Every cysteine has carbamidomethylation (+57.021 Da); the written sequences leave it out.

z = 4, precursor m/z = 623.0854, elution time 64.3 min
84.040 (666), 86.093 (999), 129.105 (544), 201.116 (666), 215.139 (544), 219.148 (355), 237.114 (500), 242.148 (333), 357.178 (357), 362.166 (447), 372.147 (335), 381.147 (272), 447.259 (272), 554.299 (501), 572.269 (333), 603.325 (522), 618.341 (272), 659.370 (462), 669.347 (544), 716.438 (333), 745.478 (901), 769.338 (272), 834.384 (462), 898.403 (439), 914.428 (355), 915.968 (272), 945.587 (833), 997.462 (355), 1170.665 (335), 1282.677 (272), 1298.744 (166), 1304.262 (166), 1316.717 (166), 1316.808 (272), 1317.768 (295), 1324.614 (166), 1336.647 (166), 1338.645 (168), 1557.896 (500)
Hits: {"VFDIQITDLQNEQTVSEILRK": "strong, 90%"}
Chemical formula: C109H181N29O37; Calculated monoisotopic mass: 2488.3173 Da; Mass error: -1.9 ppm; Bond coverage: 7 of 20; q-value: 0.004; Neutral mass: 2488.312 Da; Order taken from the database: V1-D3, I4-Q5, T7-D8, L9-Q10, N11-Q13, T14-V15, S16-K21
Assignments: 745.48 [y6]; 945.59 [y8]; 1316.72 [y11]; 1557.90 [y13]; 362.17 [b3]; 603.33 [b5]; 716.44 [b6]; 129.11 [y1-H2O]; 1298.74 [y11-H2O]; 914.43 [b8-H2O]; 219.15 [a2]; 357.18 [internal-DIQ]

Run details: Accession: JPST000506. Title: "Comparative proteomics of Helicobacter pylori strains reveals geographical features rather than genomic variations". Sample details: organism: Helicobacter pylori. The protease used was trypsin.